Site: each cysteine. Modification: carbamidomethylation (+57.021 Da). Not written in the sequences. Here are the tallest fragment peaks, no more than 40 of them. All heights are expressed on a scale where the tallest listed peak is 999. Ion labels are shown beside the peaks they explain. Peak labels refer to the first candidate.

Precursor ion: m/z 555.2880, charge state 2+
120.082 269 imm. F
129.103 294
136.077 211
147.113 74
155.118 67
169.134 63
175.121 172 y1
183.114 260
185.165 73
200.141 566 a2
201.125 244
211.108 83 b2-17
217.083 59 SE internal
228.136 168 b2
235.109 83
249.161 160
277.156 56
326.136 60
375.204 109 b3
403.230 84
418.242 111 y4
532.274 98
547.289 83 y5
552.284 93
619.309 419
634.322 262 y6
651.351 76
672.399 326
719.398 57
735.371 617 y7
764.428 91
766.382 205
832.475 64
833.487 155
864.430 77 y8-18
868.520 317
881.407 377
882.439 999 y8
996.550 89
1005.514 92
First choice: NLFTSESVGR (99%)
Modifications: none; Precursor error: +9.1 ppm; Matched intensity: 46%; Neutral mass: 1108.561 Da; Order not shown by the fragments: N1-L2, S7-G9

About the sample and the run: Digested with trypsin. Acquired on Orbitrap Fusion Lumos with HCD.